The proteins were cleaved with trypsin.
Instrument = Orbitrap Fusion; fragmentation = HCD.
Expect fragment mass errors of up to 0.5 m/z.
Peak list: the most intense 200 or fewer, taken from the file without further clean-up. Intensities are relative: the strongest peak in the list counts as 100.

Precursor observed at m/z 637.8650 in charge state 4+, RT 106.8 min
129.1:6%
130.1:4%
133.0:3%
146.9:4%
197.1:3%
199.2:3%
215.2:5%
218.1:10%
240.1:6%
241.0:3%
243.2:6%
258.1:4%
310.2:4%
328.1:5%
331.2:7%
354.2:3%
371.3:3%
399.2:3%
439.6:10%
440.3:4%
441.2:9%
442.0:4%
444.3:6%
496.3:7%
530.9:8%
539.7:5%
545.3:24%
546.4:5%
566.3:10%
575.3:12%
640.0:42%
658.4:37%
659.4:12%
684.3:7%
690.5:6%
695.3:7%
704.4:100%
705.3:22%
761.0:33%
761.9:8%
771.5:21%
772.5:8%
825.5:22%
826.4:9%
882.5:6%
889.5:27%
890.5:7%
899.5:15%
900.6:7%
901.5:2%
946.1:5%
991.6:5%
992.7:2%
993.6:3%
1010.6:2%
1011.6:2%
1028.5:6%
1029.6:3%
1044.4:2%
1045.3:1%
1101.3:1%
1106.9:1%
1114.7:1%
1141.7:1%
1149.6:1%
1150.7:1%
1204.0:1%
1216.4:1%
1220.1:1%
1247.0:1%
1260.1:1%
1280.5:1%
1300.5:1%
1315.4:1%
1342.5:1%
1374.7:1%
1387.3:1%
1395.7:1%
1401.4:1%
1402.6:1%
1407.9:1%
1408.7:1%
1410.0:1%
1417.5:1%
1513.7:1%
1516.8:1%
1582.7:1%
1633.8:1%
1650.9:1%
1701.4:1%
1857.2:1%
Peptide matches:
1. TRAEILHGISAEELEQLITLIAK [0.99]
Mods: none | Molecular formula: C113H194N30O36 | Monoisotopic mass: 2547.4272 Da | Precursor error: +1.4 ppm | Backbone bonds with an ion: 17 of 22 | Precursor neutral mass: 2547.431 Da
Interpreted peaks:
m/z 146.9: y1 +K
m/z 218.1: y2 +A
m/z 331.2: y3 +I
m/z 444.3: y4 +L
m/z 545.3: y5 +T
m/z 658.4: y6 +I
m/z 771.5: y7 +L
m/z 899.5: y8 +Q
m/z 1028.5: y9 +E
m/z 258.1: b2 +TR
m/z 684.3: b6
m/z 439.6: b8(2+) +HG
m/z 991.6: b9 +I
m/z 496.3: b9(2+)
m/z 539.7: b10(2+) +S
m/z 1149.6: b11 +A
m/z 575.3: b11(2+)
m/z 640.0: b12(2+) +E
m/z 704.4: b13(2+) +E
m/z 761.0: b14(2+) +L
m/z 825.5: b15(2+) +E
m/z 889.5: b16(2+) +Q
m/z 946.1: b17(2+) +L
m/z 129.1: y1-18
m/z 882.5: y8-17
m/z 1010.6: y9-18
m/z 240.1: b2-18
m/z 441.2: b4-17
m/z 566.3: b11-18(2+)
m/z 695.3: b13-18(2+)
m/z 993.6: b18-18(2+)
m/z 546.4: y5 M+1
m/z 659.4: y6 M+1
m/z 772.5: y7 M+1
m/z 900.6: y8 M+1
m/z 992.7: b9 M+1
m/z 1029.6: y9 M+1